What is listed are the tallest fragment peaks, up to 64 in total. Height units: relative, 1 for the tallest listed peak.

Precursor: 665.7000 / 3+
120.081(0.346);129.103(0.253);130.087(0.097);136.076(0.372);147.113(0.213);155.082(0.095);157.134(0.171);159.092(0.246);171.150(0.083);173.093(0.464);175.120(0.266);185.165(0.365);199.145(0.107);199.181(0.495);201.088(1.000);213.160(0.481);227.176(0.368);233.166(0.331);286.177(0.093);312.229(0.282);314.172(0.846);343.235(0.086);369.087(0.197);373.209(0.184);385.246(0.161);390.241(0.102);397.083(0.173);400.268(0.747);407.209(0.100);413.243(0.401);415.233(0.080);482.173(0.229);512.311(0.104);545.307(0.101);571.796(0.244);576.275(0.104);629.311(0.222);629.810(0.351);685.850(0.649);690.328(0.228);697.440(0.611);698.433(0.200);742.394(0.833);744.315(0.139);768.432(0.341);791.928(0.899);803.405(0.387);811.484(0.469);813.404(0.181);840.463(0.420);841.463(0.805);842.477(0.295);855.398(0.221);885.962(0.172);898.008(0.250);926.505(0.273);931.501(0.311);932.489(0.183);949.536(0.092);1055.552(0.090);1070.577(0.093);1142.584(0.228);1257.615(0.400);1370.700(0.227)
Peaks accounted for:
mz,ion
175.120,y1 +R
400.268,y3 +PK
697.440,y6 +PSL
811.484,y7 +N
926.505,y8 +D
1055.552,y9 +E
1142.584,y10 +S
571.796,y10 2+
1257.615,y11 +D
629.311,y11 2+
1370.700,y12 +L
685.850,y12 2+
742.394,y13 2+ +L
791.928,y14 2+ +V
841.463,y15 2+ +V
898.008,y16 2+ +I
201.088,b2 +AE
314.172,b3 +I
413.243,b4 +V
512.311,b5 +V
173.093,a2
286.177,a3
385.246,a4
171.150,int. VV-CO
185.165,int. IV-CO
199.145,int. VV
199.181,int. LL-CO
213.160,int. IV
227.176,int. LL
312.229,int. IVV
Interpretation: AEIVVLLDSEDNPSLPKR
Match confidence: firm, 99%
Modifications: none | Formula: C87H147N23O30 | Mass error: +4.9 ppm | Explained intensity: 64% | Cleavages seen: 13 of 17 | Source protein: Spindlin interactor and repressor of chromatin-binding protein (SPINDOC, Q9BUA3) | Location: 173-190 | Precursor neutral mass: 1994.078 Da | Order not shown by the fragments: A1-E2, P13-L15, P16-K17

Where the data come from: Origin (species): Homo sapiens. Frag. method: HCD.